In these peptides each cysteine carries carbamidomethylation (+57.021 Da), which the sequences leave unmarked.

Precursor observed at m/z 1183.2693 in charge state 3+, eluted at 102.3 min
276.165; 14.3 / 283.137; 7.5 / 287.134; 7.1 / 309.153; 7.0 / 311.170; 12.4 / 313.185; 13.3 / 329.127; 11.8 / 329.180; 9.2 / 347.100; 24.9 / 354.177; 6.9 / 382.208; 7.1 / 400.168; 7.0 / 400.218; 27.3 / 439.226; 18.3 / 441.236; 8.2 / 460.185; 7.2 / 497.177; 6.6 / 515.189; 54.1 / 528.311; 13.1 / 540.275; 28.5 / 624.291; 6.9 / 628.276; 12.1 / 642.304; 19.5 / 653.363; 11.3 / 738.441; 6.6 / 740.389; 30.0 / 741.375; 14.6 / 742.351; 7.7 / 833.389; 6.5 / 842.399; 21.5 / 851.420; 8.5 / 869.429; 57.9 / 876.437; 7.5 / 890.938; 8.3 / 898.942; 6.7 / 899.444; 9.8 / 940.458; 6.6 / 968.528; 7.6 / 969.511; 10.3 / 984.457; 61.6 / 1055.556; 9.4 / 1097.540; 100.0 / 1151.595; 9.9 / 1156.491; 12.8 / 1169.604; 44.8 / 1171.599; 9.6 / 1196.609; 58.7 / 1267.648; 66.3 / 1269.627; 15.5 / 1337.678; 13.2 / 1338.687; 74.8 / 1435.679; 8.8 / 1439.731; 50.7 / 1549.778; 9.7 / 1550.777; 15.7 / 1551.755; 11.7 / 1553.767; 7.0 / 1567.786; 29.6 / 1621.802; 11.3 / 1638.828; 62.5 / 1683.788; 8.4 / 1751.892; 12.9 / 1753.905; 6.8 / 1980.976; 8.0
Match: LSQAKPLTESNPACADLIAQTAAVLDESLTYTR, confident, 99%
Modified residues: only the fixed ones
Elemental formula: C152H251N41O54S
Calculated mass: 3546.7876 Da
Mass error: -0.4 ppm
Bond coverage: 23 of 32
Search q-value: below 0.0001
Protein match: Putative Histidine kinase family (NITMOv2_2701, A0A0K2GER9)
Protein positions: 318-350
Organism: Nitrospira moscoviensis
Measured neutral mass: 3546.786 Da
Order taken from the database: L1-Q3, T8-E9, S10-N11, P12-D16, T32-R33
Fragment annotation:
y2 276.165
y3 439.226
y4 540.275
y5 653.363
y6 740.389
y7 869.429
y8 984.457
y9 1097.540
y10 1196.609
y11 1267.648
y12 1338.687
y13 1439.731
y14 1567.786
y15 1638.828
y16 1751.892
b3 329.180
b4 400.218
b5 528.311
b6++ 313.185
b7 738.441
b9 968.528
b11 1169.604
b16 1683.788
b16++ 842.399
b17++ 898.942
b19 1980.976
y7-H2O 851.420
y14-H2O 1549.778
y15-NH3 1621.802
b3-H2O 311.170
b4-H2O 382.208
b11-H2O 1151.595
b16-H2O++ 833.389
NPA internal 283.137
SQA internal 287.134
PAC internal 329.127
CAD internal 347.100
CADL internal 460.185
PACAD internal 515.189
PACADL internal 628.276
PLTESN internal 642.304
b17++ 13C 899.444
y14-H2O 13C 1550.777

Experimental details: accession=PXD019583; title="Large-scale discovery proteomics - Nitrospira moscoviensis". The sample was obtained from Nitrospira moscoviensis. Cleaved with trypsin. Instrument | Q Exactive.